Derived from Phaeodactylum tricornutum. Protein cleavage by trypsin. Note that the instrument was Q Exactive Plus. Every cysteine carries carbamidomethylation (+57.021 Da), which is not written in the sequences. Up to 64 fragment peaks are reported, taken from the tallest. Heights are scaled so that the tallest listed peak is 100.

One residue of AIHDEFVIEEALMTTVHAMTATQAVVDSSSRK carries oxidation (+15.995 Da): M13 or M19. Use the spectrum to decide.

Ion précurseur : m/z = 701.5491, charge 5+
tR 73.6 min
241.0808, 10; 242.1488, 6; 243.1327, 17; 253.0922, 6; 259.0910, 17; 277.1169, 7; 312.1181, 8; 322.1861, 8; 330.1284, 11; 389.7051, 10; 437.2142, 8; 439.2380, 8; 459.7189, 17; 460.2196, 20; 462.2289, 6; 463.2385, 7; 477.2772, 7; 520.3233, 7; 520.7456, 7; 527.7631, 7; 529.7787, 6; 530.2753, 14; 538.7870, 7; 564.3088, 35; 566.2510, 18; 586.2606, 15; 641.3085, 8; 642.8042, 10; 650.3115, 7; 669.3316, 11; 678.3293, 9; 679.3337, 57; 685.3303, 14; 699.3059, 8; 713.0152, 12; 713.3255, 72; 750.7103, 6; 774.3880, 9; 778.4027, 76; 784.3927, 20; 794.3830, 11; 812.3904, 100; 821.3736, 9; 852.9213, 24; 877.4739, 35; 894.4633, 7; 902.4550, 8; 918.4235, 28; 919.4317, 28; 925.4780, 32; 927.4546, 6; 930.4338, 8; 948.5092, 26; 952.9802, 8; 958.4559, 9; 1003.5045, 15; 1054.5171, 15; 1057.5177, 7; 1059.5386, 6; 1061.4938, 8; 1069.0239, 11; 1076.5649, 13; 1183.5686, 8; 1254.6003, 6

So it is M19: AIHDEFVIEEALMTTVHAM[Oxidation]TATQAVVDSSSRK. The assignment to M19 agrees with y19 3+ at 669.3316, y15 2+ at 784.3927 and y16 2+ at 852.9213, while the assignment to M13 does not.

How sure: confident
Fragment annotation:
812.3904 → b7
778.4027 → y7
713.3255 → b6
679.3337 → y6
877.4739 → y8
564.3088 → y5
925.4780 → b8
948.5092 → y9
852.9213 → y16 2+
784.3927 → y15 2+
566.2510 → b5
243.1327 → int IE
259.0910 → int EE
1003.5045 → y19 2+
1054.5171 → b9
685.3303 → a6
530.2753 → y10-NH3 2+
1076.5649 → y10
713.0152 → y20 3+
1069.0239 → y20 2+
794.3830 → b7-H2O
330.1284 → int EEA
669.3316 → y19 3+
389.7051 → y7 2+
241.0808 → int EE-H2O
774.3880 → y22 3+
312.1181 → int EEA-H2O
1183.5686 → b10
322.1861 → b3
952.9802 → y18 2+
902.4550 → y17 2+
437.2142 → b4
439.2380 → y8 2+
527.7631 → b9 2+
463.2385 → b8 2+
477.2772 → y4
538.7870 → y10 2+
277.1169 → int EF
529.7787 → y10-H2O 2+
750.7103 → y21 3+
1059.5386 → y10-NH3
1254.6003 → b11
253.0922 → int HD